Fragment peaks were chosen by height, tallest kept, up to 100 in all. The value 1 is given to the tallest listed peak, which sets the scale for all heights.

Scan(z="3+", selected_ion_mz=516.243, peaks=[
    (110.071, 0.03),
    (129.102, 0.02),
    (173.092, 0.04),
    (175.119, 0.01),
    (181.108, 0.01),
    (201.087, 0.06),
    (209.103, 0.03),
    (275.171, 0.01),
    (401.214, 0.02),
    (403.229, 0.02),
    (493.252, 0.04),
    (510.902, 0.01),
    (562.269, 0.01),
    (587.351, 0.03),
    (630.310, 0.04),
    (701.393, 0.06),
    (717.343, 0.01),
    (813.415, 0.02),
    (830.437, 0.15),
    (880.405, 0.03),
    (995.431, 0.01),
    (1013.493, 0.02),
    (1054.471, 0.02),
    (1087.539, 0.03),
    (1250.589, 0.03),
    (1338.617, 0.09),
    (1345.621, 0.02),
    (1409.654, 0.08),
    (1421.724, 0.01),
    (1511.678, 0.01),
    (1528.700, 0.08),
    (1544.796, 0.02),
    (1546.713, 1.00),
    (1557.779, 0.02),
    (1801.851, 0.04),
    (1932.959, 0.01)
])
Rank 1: HASQKDYSHGFGGR
Posterior probability: 0.99
Modified residues: none | Formula: C66H95N23O21 | Matched intensity: 66% | Cleavages seen: 9 of 13 | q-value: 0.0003 | Source protein: Hematopoietic lineage cell-specific protein (Hcls1, P49710) | Neutral mass: 1545.707 Da | Stretches of unproven order: S3-Q4, G10-G13
Fragment assignments: 110.071 -> immonium H, 175.119 -> y1, 181.108 -> a2, 209.103 -> b2, 493.252 -> y5, 562.269 -> y10^2+, 630.310 -> y6, 717.343 -> y7, 880.405 -> y8, 995.431 -> y9, 1054.471 -> b9, 1338.617 -> y12, 1409.654 -> y13, 1546.713 -> prec

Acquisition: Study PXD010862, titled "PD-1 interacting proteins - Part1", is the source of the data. Sampled organism(s): Mus musculus. Experimental condition: material: CD4+ effector T cells; extract: Strep-Tactin affinity purification of PD-1 complexes. Proteins were digested with trypsin. What were the spectra measured on? Orbitrap Fusion Lumos. Multiply charged fragments may be listed at their singly charged m/z, since the data were charge-deconvoluted.